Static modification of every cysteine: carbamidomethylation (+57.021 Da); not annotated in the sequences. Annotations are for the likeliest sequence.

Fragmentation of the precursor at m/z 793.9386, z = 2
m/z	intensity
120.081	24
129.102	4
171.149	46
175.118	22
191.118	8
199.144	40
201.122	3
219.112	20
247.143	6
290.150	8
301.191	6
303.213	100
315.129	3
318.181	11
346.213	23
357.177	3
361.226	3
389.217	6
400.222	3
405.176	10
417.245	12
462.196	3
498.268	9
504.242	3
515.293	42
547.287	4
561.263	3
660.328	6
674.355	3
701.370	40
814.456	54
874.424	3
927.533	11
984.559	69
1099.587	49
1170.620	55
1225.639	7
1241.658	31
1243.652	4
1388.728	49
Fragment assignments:
175.118	y1
303.213	y2
515.293	y4
701.370	y5
814.456	y6
927.533	y7
984.559	y8
1099.587	y9
1170.620	y10
1241.658	y11
1388.728	y12
199.144	b2
346.213	b3
417.245	b4
660.328	b7
498.268	y4-NH3
171.149	a2
191.118	internal FA-CO
219.112	internal FA
247.143	internal VF
290.150	internal FAA
315.129	internal AADG
318.181	internal VFA
357.177	internal ADGI
389.217	internal VFAA
405.176	internal FAAD
120.081	imm. F
Sequence: VVFAADGILWPDKR (0.99)
Elemental formula: C75H115N19O19
Mass error: +0.6 ppm
Intensity explained: 94%

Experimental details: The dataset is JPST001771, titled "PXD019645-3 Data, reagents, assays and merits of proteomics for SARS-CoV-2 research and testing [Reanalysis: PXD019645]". Sample conditions: material: cells. The peptides result from digestion with trypsin. Instrument for these spectra: Orbitrap Fusion Lumos.